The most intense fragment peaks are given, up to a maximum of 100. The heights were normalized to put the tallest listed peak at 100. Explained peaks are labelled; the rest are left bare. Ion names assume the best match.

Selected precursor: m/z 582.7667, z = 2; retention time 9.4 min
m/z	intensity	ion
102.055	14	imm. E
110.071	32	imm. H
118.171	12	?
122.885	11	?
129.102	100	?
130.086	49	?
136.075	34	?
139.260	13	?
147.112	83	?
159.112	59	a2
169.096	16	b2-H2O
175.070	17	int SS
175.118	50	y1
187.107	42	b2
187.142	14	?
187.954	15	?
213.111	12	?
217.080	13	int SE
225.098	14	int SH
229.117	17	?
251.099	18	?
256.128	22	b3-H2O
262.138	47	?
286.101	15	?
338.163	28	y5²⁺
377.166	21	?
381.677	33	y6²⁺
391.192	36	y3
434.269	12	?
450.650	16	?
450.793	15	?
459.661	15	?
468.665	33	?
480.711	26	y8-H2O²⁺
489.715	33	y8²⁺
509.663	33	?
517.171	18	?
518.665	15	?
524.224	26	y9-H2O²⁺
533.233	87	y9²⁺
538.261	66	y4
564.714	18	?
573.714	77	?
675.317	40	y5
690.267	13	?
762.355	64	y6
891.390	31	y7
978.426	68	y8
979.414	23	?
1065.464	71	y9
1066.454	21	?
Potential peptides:
* VSSESHFSER - very high, 99%
Modified residues: none
Molecular formula: C48H73N15O19
Bond coverage: 8 of 9
Source protein: E3 ubiquitin-protein ligase listerin (LTN1, O94822)
Location: 761-770
Stretches of unproven order: S8-E9

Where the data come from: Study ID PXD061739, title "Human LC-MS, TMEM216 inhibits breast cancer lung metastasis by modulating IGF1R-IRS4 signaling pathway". The sample was prepared from Homo sapiens. Sample details: strain: 293FT; material: cells; genotype: Flag-TMEM216 expression; treatment: Flag pull-down, bait TMEM216; extract: anti-Flag affinity eluate, SDS-PAGE gel band. Digestion protease: trypsin. Mass spectrometer: Q Exactive. Fragmentation method: HCD.